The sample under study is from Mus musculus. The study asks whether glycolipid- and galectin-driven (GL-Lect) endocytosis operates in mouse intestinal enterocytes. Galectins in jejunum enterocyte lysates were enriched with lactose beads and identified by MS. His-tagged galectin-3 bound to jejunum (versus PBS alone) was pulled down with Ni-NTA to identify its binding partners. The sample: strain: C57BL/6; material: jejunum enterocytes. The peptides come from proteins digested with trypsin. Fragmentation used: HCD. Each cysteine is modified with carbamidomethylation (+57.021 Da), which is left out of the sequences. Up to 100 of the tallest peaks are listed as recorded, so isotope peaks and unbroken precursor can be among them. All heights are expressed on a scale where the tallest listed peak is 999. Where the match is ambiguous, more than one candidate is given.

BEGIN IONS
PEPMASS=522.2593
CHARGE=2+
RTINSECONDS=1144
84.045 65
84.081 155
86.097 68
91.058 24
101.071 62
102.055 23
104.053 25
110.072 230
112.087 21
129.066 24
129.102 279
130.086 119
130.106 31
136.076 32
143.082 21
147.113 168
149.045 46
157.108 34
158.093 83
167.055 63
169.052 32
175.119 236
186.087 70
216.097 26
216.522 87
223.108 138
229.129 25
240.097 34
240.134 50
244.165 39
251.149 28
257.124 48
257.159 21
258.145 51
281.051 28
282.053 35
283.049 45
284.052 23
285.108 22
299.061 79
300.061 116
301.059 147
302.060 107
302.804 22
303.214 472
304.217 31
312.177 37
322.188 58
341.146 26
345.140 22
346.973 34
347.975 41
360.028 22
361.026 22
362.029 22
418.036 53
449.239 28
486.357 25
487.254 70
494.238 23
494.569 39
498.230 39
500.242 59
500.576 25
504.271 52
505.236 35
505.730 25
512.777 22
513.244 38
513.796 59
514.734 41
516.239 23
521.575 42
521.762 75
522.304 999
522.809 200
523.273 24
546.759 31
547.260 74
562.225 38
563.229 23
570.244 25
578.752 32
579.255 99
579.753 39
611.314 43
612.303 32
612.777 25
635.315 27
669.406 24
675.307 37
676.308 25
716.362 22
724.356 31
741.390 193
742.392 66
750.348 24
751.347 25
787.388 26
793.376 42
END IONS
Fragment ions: y1 at 147.113, y5 at 487.254, y8 at 716.362, y9 at 787.388, b2 at 186.087, b3 at 257.124, y1-18 at 129.102, y1-17 at 130.086, b3-17 at 240.097, a2 at 158.093, a3 at 229.129, parent-18^2 at 513.244, immonium K-17 at 84.081, y1-18 iso1 at 130.106
First choice: NAAAASAPGADK
ID confidence: high, 90%
Other possibilities: n/a
PTMs: none | Theoretical neutral mass: 1042.5043 Da | Bond coverage: 5 of 11 | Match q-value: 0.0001 | Species: Mus musculus | Observed mass: 1042.504 Da | Residues the ladder does not order: N1-A2, A5-A7, P8-D11